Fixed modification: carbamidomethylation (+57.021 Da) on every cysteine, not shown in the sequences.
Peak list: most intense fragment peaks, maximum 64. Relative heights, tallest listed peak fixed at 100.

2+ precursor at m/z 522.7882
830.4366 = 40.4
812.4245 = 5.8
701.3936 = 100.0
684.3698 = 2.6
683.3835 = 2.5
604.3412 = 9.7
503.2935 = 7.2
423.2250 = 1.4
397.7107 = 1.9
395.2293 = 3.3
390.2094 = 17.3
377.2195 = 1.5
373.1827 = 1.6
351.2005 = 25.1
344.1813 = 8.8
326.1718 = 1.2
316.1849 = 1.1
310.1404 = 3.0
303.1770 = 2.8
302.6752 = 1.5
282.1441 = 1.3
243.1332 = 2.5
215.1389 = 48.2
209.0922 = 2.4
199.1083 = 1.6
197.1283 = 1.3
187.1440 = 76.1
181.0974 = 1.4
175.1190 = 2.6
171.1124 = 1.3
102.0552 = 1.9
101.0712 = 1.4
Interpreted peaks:
701.3936  y6
187.1440  a2
215.1389  b2
830.4366  y7
351.2005  y6^2
390.2094  y3
604.3412  y5
344.1813  b3
503.2935  y4
812.4245  y7-H2O
303.1770  y2
684.3698  y6-NH3
175.1190  y1
243.1332  LE internal
683.3835  y6-H2O
102.0552  immonium E
199.1083  PT internal
373.1827  y3-NH3
302.6752  y5^2
101.0712  immonium Q
423.2250  b4-H2O
181.0974  PT-H2O internal
197.1283  b2-H2O
171.1124  PT-CO internal
326.1718  b3-H2O
316.1849  a3
First choice: TLEPTLSQR
Certainty: 99%
Alternative assignments: n/a
Modifications: none
Chemical formula: C44H77N13O16
Calculated monoisotopic mass: 1043.5611 Da
Intensity explained: 97%
Cleavages seen: 7 of 8
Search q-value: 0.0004
Measured neutral mass: 1043.562 Da

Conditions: The sample: run type: standard; material: synthetic tryptic peptide pool. Acquired on Orbitrap Fusion ETD with HCD. The sample consists of synthetic peptides.